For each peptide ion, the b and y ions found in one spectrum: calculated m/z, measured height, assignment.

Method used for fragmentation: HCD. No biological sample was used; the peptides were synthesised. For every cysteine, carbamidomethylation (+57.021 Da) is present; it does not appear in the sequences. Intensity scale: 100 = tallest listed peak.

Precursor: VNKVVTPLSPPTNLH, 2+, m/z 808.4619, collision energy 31
156.08 → 31 [y1]
214.12 → 12 [b2]
269.16 → 7 [y2]
342.21 → 33 [b3]
383.20 → 5 [y3]
441.28 → 73 [b4]
484.25 → 2 [y4]
540.35 → 30 [b5]
581.30 → 8 [y5]
641.40 → 25 [b6]
678.36 → 100 [y6]
701.91 → 8 [y13²⁺]
738.45 → 2 [b7]
758.93 → 3 [y14²⁺]
765.39 → 25 [y7]
851.53 → 3 [b8]
878.47 → 3 [y8]
938.57 → 8 [b9]
975.53 → 71 [y9]
1076.57 → 34 [y10]
1175.64 → 31 [y11]
1274.71 → 11 [y12]
1460.85 → 3 [b14]

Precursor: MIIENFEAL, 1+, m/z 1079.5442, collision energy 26
245.13 → 28 [b2]
358.22 → 26 [b3]
487.26 → 33 [b4]
593.29 → 10 [y5]
601.30 → 58 [b5]
748.37 → 100 [b6]
877.41 → 51 [b7]
948.45 → 47 [b8]

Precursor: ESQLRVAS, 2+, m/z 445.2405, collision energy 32
106.05 → 43 [y1]
177.09 → 28 [y2]
217.08 → 8 [b2]
432.26 → 70 [y4]
545.34 → 100 [y5]
614.33 → 16 [b5]
673.40 → 62 [y6]
713.39 → 11 [b6]
760.43 → 23 [y7]
784.43 → 8 [b7]

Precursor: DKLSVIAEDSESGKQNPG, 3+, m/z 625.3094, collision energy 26
173.09 → 100 [y2]
244.13 → 9 [b2]
287.14 → 5 [y3]
344.17 → 9 [y7²⁺]
357.21 → 9 [b3]
364.22 → 3 [b7²⁺]
415.19 → 1 [y4]
428.74 → 1 [b8²⁺]
444.25 → 5 [b4]
452.21 → 1 [y9²⁺]
486.26 → 3 [b9²⁺]
529.77 → 4 [b10²⁺]
543.31 → 23 [b5]
594.29 → 2 [b11²⁺]
600.31 → 23 [y6]
637.81 → 1 [b12²⁺]
656.40 → 30 [b6]
666.31 → 1 [y13²⁺]
687.34 → 40 [y7]
727.43 → 16 [b7]
730.37 → 2 [b14²⁺]
794.40 → 9 [b15²⁺]
816.38 → 10 [y8]
851.42 → 40 [b16²⁺]
856.48 → 9 [b8]
879.95 → 2 [y17²⁺]
903.42 → 7 [y9]
971.50 → 12 [b9]
1018.44 → 5 [y10]
1058.54 → 5 [b10]
1147.49 → 2 [y11]
1187.58 → 5 [b11]
1459.73 → 1 [b14]

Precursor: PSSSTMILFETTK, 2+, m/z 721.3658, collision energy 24
147.11 → 12 [y1]
185.09 → 71 [b2]
248.16 → 13 [y2]
272.12 → 22 [b3]
349.21 → 22 [y3]
359.16 → 20 [b4]
460.20 → 19 [b5]
478.25 → 31 [y4]
591.24 → 33 [b6]
625.32 → 58 [y5]
629.32 → 2 [y11²⁺]
704.33 → 47 [b7]
738.40 → 97 [y6]
817.41 → 32 [b8]
851.49 → 76 [y7]
964.48 → 14 [b9]
982.53 → 66 [y8]
1083.58 → 47 [y9]
1093.52 → 10 [b10]
1170.61 → 39 [y10]
1194.57 → 4 [b11]
1257.64 → 100 [y11]
1295.62 → 2 [b12]
1344.67 → 68 [y12]